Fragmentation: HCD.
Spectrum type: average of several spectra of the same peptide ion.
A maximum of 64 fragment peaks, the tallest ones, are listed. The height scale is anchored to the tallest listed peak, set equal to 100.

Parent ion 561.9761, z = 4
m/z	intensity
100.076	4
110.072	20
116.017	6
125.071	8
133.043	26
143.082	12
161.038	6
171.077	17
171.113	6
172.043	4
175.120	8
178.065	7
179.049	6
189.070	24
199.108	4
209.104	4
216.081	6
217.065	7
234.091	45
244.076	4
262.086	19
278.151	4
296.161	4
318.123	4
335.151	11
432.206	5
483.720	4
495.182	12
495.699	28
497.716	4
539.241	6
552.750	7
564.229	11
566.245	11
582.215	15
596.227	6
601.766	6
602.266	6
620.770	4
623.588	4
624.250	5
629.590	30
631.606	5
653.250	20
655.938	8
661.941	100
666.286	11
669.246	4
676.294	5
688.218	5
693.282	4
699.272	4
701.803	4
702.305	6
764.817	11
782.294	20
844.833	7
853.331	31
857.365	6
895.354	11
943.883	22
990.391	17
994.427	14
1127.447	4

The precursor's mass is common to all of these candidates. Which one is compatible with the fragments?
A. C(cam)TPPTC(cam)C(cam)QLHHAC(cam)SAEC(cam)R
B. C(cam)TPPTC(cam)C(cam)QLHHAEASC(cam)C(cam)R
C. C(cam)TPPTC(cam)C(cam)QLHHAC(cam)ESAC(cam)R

Option B. b and y ions matched in the spectrum: 16 for A, 19 for B and 16 for C.

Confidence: almost certain
Identified fragments: imm. H = 110.072, a1 = 133.043, TP-CO internal = 171.113, y1 = 175.120, TP internal = 199.108, HA internal = 209.104, a2 = 234.091, b2-H2O = 244.076, b2 = 262.086, TPP-H2O internal = 278.151, TPP internal = 296.161, y2-NH3 = 318.123, y2 = 335.151, y3 = 495.182, y8++ = 495.699, C(cam)QLH internal = 539.241, y9++ = 564.229, y4 = 582.215, y10++ = 620.770, y15+++ = 629.590, y5 = 653.250, y16+++ = 661.941, y11-NH3++ = 676.294, y12++ = 764.817, y6 = 782.294, y13++ = 844.833, y7 = 853.331, y14++ = 895.354, y15++ = 943.883, y8 = 990.391, y9 = 1127.447